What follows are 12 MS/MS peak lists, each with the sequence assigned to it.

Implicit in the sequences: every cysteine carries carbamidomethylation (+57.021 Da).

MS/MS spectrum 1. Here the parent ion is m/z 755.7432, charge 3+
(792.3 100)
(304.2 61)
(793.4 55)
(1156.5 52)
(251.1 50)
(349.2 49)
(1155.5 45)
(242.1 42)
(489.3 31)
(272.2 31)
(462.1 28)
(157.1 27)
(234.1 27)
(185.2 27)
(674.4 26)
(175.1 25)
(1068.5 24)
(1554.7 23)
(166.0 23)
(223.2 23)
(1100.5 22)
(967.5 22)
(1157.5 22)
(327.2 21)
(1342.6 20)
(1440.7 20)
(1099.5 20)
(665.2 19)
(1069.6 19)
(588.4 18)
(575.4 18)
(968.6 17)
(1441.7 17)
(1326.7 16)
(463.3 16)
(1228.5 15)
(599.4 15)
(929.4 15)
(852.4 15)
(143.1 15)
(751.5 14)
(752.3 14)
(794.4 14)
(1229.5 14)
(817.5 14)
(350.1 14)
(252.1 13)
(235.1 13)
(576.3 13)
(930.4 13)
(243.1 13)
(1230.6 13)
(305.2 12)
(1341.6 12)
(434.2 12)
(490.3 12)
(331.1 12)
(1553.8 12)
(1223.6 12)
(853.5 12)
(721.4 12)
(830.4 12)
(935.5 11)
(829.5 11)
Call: IHPNHIIVIEGLHPLYDER
Confidence: very high
PTMs: none
Theoretical neutral mass: 2264.2066 Da
Matched intensity: 37%
Residues the ladder does not order: I1-H2, P3-N4, P14-D17
Identified fragments:
* 157.1 = y1-H2O
* 175.1 = y1
* 223.2 = a2
* 251.1 = b2
* 304.2 = y2
* 434.2 = a4
* 462.1 = b4
* 599.4 = b5
* 792.3 = y6
* 793.4 = y6 13C
* 929.4 = y7
* 1099.5 = y9
* 1223.6 = b11
* 1228.5 = y10
* 1229.5 = y10 13C
* 1341.6 = y11
* 1440.7 = y12
* 1441.7 = y12 13C
* 1553.8 = y13

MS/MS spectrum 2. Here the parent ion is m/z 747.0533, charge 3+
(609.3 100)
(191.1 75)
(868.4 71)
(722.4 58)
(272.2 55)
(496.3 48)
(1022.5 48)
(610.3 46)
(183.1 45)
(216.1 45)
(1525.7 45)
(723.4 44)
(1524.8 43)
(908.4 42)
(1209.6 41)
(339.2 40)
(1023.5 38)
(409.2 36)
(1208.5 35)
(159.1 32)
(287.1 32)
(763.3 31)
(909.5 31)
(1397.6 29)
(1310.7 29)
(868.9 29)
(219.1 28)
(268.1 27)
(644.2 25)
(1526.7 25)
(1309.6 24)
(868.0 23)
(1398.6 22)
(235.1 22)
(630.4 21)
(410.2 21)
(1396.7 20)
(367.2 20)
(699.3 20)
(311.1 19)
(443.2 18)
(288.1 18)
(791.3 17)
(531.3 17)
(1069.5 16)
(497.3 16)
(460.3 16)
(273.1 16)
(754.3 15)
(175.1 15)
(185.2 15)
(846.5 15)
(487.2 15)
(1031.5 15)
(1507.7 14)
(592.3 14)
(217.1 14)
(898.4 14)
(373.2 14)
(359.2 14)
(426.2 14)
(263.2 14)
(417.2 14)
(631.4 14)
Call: AFSQAPIGASTWNWILSHPR
Confidence: very high
PTMs: none
Theoretical neutral mass: 2238.1334 Da
Matched intensity: 56%
Residues the ladder does not order: A1-F2, S3-A5, P6-I7, G8-A9
Identified fragments:
* 159.1 = immonium W
* 175.1 = y1
* 191.1 = a2
* 219.1 = b2
* 272.2 = y2
* 409.2 = y3
* 417.2 = b4-NH3
* 487.2 = b5-H2O
* 496.3 = y4
* 497.3 = y4 13C
* 592.3 = y5-NH3
* 609.3 = y5
* 610.3 = y5 13C
* 699.3 = y11++
* 722.4 = y6
* 763.3 = y13++
* 868.4 = y15++
* 908.4 = y7
* 909.5 = y7 13C
* 1022.5 = y8
* 1023.5 = y8 13C
* 1031.5 = b11
* 1208.5 = y9
* 1309.6 = y10
* 1396.7 = y11
* 1507.7 = y13-NH3
* 1524.8 = y13
* 1525.7 = y13 13C

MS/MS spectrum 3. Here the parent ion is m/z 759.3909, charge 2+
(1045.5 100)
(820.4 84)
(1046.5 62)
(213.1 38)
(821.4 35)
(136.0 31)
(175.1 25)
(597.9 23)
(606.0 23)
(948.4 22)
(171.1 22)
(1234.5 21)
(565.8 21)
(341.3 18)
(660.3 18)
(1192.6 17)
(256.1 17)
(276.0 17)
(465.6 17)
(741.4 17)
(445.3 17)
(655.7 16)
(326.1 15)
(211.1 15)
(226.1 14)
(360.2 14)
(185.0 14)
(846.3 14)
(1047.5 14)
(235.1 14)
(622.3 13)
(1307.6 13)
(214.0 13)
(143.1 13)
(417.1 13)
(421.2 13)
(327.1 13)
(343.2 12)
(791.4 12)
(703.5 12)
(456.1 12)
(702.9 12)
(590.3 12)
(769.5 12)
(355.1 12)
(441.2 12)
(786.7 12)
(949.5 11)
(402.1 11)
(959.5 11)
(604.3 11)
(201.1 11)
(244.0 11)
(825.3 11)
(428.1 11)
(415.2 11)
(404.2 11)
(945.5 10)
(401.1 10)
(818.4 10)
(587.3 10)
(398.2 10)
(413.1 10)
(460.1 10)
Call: IPDFPQPTFNVSR
Confidence: very high
PTMs: none
Theoretical neutral mass: 1516.7674 Da
Matched intensity: 40%
Residues the ladder does not order: P7-T8, F9-S12
Identified fragments:
* 175.1 = y1
* 211.1 = b2
* 326.1 = b3
* 343.2 = y3-H2O
* 445.3 = a4
* 604.3 = y5-H2O
* 622.3 = y5
* 702.9 = y12++
* 820.4 = y7
* 821.4 = y7 13C
* 948.4 = y8
* 949.5 = y8 13C
* 1045.5 = y9
* 1046.5 = y9 13C
* 1192.6 = y10
* 1307.6 = y11

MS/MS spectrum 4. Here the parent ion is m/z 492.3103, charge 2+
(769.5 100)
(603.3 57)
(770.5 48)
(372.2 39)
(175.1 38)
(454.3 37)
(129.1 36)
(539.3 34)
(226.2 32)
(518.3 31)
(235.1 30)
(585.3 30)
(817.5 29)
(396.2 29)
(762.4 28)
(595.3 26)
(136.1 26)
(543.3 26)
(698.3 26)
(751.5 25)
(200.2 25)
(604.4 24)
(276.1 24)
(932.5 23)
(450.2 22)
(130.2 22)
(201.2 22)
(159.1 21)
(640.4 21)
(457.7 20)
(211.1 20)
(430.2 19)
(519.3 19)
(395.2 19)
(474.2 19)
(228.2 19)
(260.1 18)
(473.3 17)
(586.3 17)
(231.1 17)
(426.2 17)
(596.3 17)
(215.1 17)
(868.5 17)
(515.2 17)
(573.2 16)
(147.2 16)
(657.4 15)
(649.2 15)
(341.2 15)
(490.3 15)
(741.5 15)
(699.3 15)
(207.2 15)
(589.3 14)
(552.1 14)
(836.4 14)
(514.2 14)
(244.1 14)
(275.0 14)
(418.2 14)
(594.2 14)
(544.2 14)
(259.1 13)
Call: DVPLLSVLK
Confidence: high
PTMs: none
Theoretical neutral mass: 982.6063 Da
Matched intensity: 18%
Residues the ladder does not order: P3-V7
Identified fragments:
* 129.1 = y1-H2O
* 147.2 = y1
* 215.1 = b2
* 260.1 = y2
* 341.2 = y3-H2O
* 769.5 = y7
* 770.5 = y7 13C
* 868.5 = y8

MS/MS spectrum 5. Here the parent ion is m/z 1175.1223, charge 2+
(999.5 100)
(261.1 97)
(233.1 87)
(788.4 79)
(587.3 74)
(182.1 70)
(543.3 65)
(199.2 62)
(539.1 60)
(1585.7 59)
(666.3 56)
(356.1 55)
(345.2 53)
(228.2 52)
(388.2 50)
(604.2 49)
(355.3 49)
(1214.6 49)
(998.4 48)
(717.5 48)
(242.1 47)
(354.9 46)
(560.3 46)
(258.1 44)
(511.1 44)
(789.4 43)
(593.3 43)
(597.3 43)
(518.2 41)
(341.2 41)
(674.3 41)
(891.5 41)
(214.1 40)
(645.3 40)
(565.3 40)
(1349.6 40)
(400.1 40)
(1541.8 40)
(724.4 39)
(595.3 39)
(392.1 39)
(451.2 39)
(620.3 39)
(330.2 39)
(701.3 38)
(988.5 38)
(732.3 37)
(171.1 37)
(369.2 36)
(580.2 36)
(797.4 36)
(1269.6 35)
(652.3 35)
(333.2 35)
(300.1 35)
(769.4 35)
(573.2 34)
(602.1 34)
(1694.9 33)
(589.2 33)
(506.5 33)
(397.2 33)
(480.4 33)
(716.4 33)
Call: FLFLDEPFAGVDPIAISEIQK
Confidence: high
PTMs: none
Theoretical neutral mass: 2348.2304 Da
Matched intensity: 18%
Residues the ladder does not order: F1-L2, F3-A9, G10-D12, P13-I14, S17-E18, I19-K21
Identified fragments:
* 233.1 = a2
* 261.1 = b2
* 388.2 = y3
* 604.2 = y5
* 717.5 = y6
* 788.4 = y7
* 789.4 = y7 13C
* 998.4 = y9
* 1269.6 = y12

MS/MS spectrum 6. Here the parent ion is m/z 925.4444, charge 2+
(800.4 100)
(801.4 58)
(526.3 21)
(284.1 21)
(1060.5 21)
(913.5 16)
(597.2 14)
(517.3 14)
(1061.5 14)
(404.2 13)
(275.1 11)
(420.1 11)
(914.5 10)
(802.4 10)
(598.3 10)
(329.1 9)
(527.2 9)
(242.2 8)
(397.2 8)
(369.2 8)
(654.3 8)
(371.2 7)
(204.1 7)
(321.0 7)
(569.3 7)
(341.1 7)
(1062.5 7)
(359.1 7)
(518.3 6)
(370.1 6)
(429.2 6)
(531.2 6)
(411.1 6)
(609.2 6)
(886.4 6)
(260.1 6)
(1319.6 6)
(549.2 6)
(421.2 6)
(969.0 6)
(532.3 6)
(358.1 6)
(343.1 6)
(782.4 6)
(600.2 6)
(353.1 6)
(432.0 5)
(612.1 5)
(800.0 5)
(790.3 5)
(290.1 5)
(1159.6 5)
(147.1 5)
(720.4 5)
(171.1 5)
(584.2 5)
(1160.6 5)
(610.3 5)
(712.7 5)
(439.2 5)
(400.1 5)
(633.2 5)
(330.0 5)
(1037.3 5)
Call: AGLECCVFIPADLEAGK
Confidence: very high
PTMs: only the fixed ones
Theoretical neutral mass: 1848.8750 Da
Matched intensity: 51%
Residues the ladder does not order: A1-L3, P10-D12
Identified fragments:
* 147.1 = y1
* 204.1 = y2
* 242.2 = b3
* 275.1 = y3
* 343.1 = a4
* 371.2 = b4
* 404.2 = y4
* 517.3 = y5
* 518.3 = y5 13C
* 531.2 = b5
* 782.4 = y8-H2O
* 790.3 = b7
* 800.4 = y8
* 801.4 = y8 13C
* 913.5 = y9
* 914.5 = y9 13C
* 1060.5 = y10
* 1061.5 = y10 13C
* 1159.6 = y11
* 1319.6 = y12

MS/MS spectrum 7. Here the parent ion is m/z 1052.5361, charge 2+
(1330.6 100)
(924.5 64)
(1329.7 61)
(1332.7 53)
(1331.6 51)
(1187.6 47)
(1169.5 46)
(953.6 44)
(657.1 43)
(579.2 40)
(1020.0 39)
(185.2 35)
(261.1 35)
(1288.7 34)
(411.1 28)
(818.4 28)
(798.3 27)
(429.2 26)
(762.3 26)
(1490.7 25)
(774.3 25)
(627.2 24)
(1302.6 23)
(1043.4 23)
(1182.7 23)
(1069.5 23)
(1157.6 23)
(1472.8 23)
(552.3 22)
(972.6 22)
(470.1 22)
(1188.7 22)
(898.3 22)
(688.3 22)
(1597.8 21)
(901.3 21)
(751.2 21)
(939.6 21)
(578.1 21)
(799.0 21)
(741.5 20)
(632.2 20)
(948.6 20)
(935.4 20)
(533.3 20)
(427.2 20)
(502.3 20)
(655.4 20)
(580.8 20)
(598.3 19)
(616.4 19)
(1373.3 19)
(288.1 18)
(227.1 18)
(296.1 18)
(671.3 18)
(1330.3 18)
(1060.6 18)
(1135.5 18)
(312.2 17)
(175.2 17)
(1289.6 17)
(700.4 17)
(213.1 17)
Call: VIDTWNSTSENLKNEVVR
Confidence: high
PTMs: none
Theoretical neutral mass: 2103.0596 Da
Matched intensity: 23%
Residues the ladder does not order: V1-I2, D3-T4, W5-N6, S9-K13, E15-V17
Identified fragments:
* 175.2 = y1
* 185.2 = a2
* 213.1 = b2
* 411.1 = b4-H2O
* 429.2 = b4
* 502.3 = y4
* 598.3 = y5-H2O or b5-NH3
* 616.4 = y5
* 688.3 = y12++
* 798.3 = b7-H2O
* 1043.4 = precursor-H2O++
* 1187.6 = y10
* 1188.7 = y10 13C
* 1288.7 = y11
* 1289.6 = y11 13C
* 1472.8 = y13-NH3

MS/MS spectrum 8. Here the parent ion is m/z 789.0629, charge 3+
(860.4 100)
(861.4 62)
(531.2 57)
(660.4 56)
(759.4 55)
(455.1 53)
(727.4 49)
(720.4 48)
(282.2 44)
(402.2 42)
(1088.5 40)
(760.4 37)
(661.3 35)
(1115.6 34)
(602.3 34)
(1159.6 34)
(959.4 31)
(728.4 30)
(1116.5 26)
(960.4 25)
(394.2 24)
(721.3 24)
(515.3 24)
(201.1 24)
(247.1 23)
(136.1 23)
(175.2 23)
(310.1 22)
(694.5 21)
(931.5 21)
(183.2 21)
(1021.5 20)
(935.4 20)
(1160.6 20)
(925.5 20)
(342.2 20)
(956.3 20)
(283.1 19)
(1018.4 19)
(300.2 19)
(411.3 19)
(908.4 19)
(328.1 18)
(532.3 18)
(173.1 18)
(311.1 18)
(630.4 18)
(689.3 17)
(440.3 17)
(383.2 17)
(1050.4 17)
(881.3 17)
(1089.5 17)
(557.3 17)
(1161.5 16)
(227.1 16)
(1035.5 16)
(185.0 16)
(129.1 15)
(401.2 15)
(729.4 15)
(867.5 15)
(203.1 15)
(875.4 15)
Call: [Gln->pyro-Glu]-QPMDFYFKPIPSGFPDNILR
Confidence: very high
PTMs: cyclisation to pyroglutamate on the N-terminus
Theoretical neutral mass: 2364.1613 Da
Matched intensity: 25%
Residues the ladder does not order: Q1-D4, Y6-I10, G13-F14
Identified fragments:
* 136.1 = immonium Y
* 175.2 = y1
* 201.1 = y3++
* 383.2 = y3-H2O or b6++
* 401.2 = y3
* 455.1 = b4
* 515.3 = y4
* 602.3 = b5
* 630.4 = y5
* 727.4 = y6
* 728.4 = y6 13C
* 931.5 = y8
* 956.3 = y16++
* 1018.4 = y9
* 1115.6 = y10
* 1116.5 = y10 13C

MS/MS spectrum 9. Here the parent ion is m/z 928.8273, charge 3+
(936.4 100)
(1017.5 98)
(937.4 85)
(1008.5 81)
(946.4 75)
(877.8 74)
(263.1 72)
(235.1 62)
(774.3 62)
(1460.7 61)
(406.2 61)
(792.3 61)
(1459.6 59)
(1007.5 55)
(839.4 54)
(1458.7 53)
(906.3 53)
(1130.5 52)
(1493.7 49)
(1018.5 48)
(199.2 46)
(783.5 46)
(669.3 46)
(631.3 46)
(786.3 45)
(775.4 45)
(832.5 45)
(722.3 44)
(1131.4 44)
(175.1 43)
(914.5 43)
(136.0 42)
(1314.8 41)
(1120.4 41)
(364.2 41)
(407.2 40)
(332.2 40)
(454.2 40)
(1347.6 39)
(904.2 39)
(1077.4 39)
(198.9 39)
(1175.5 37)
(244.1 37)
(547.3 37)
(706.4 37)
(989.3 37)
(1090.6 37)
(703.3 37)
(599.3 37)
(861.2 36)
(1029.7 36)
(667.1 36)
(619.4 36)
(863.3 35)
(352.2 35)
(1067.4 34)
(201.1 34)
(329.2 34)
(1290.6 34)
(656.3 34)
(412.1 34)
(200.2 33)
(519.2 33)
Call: IIVSTVPEVEVDNVTVINAQSGSNATK
Confidence: high
PTMs: none
Theoretical neutral mass: 2783.4553 Da
Matched intensity: 9%
Residues the ladder does not order: I1-E8, V9-V14, T15-V16, I17-N18, Q20-K27
Identified fragments:
* 199.2 = a2
* 792.3 = y8
* 839.4 = b8
* 863.3 = y9
* 1090.6 = y11
* 1290.6 = y13

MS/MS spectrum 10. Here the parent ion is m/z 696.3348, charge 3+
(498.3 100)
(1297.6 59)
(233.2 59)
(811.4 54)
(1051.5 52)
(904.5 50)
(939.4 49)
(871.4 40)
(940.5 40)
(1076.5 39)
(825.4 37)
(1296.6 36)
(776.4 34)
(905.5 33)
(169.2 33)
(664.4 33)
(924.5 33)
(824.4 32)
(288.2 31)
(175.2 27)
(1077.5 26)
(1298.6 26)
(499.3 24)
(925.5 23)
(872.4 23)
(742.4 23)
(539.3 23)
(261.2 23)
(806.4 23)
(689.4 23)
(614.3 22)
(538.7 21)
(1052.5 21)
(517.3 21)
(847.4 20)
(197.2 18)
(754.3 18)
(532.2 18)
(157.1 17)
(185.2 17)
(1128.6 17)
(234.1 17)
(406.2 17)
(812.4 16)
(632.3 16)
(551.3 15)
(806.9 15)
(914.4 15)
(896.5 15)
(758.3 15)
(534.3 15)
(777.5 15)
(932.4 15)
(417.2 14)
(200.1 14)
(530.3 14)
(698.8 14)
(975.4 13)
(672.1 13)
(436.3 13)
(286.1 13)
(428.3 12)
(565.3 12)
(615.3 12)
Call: M[Oxidation]LTDSQVGYHDFFLELR
Confidence: very high
PTMs: oxidation on M1
Theoretical neutral mass: 2085.9830 Da
Matched intensity: 29%
Residues the ladder does not order: M1-L2, T3-Q6, G8-Y9
Identified fragments:
* 157.1 = y1-H2O
* 175.2 = y1
* 233.2 = a2
* 261.2 = b2
* 288.2 = y2
* 417.2 = y3
* 530.3 = y4
* 538.7 = y8++
* 632.3 = b11++
* 689.4 = y11-H2O++
* 698.8 = y11++
* 806.4 = y13++ or y6-H2O
* 824.4 = y6
* 914.4 = y15++
* 939.4 = y7
* 1076.5 = y8
* 1077.5 = y8 13C
* 1296.6 = y10

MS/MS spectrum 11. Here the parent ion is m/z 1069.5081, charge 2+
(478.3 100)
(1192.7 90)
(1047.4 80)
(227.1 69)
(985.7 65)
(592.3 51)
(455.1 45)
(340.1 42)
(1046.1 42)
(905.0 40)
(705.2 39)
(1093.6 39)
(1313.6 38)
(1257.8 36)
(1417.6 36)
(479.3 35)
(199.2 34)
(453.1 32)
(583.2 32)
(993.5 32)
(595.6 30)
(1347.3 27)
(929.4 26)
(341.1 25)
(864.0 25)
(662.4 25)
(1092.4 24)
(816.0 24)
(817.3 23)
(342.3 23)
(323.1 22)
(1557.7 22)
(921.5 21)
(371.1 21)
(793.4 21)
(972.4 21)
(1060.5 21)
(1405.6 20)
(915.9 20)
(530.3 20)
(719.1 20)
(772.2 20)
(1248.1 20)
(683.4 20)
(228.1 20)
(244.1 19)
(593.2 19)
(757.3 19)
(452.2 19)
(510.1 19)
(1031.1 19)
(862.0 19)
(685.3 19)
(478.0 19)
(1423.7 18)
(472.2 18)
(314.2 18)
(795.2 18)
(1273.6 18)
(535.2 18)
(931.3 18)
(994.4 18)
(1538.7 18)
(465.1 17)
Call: ENPELDQGYVSNSLNPFSK
Confidence: high
PTMs: none
Theoretical neutral mass: 2136.9964 Da
Matched intensity: 33%
Residues the ladder does not order: E1-N2, E4-L5, D6-Y9, S11-S13, P16-K19
Identified fragments:
* 227.1 = b2-NH3
* 244.1 = b2
* 323.1 = b3-H2O
* 341.1 = b3
* 452.2 = b4-H2O
* 453.1 = b4-NH3
* 478.3 = y4
* 479.3 = y4 13C
* 583.2 = b5
* 592.3 = y5
* 593.2 = y5 13C
* 705.2 = y6
* 993.5 = y9
* 994.4 = y9 13C
* 1060.5 = precursor-H2O++
* 1092.4 = y10
* 1405.6 = a13
* 1423.7 = y13-NH3
* 1538.7 = y14-NH3

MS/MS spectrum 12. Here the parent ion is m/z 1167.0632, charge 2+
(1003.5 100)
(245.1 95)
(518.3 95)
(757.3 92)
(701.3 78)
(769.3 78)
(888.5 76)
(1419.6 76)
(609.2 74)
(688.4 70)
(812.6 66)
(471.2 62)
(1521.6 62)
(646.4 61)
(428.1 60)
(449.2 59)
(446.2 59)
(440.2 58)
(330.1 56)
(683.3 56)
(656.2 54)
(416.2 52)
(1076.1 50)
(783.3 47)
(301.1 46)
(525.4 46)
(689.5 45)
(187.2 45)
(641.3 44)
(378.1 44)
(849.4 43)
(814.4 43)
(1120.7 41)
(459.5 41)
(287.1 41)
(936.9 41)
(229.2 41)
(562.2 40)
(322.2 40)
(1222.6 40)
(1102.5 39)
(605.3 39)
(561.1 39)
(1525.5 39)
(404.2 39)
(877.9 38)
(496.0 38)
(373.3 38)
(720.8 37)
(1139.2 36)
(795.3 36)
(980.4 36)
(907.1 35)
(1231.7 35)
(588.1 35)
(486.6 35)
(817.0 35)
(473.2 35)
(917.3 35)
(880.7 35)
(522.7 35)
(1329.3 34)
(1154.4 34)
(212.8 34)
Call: DEISQQLTSTQSQLQQNQEK
Confidence: high
PTMs: none
Theoretical neutral mass: 2332.1143 Da
Matched intensity: 20%
Residues the ladder does not order: D1-E2, I3-Q6, T8-Q11, S12-Q15, Q18-K20
Identified fragments:
* 245.1 = b2
* 330.1 = a3
* 404.2 = y3
* 518.3 = y4
* 646.4 = y5
* 683.3 = b6-H2O
* 701.3 = b6
* 814.4 = b7
* 817.0 = y14++
* 1102.5 = y9
* 1231.7 = b11

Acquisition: The specimen is from Trichodesmium erythraeum IMS101. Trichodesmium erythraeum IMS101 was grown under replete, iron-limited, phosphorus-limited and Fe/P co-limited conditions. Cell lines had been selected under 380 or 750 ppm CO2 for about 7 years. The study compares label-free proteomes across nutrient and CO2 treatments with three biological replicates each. Protein cleavage by trypsin. MS instrument: Orbitrap Fusion. Fragment tolerance: 0.5 m/z.